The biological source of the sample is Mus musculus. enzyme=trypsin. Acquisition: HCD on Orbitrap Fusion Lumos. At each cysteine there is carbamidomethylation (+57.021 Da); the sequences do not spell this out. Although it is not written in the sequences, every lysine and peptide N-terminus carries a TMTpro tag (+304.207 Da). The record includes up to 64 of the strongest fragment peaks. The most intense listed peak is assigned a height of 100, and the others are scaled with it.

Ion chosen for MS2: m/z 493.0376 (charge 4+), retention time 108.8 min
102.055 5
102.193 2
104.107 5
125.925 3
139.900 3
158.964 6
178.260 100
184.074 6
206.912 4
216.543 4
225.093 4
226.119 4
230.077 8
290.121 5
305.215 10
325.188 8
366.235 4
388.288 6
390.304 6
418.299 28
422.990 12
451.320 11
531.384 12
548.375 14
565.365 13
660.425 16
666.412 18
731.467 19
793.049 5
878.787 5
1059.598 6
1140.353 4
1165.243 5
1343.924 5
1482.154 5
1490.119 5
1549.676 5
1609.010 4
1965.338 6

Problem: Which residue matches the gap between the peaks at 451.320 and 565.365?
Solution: gap=114.045; residue=asparagine (N); residue mass=114.043

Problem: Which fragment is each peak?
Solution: E immonium at 102.055 | intact tag at 305.215 | a1 at 390.304 | b1 at 418.299 | y1 at 451.320 | b2 at 531.384 | y2 at 565.365 | b3 at 660.425 | y3 at 666.412 | b4 at 731.467 | b7 at 1059.598

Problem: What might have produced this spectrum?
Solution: LIEAVDNMLTNK
Chance of being right: 99%
Alternatives: n/a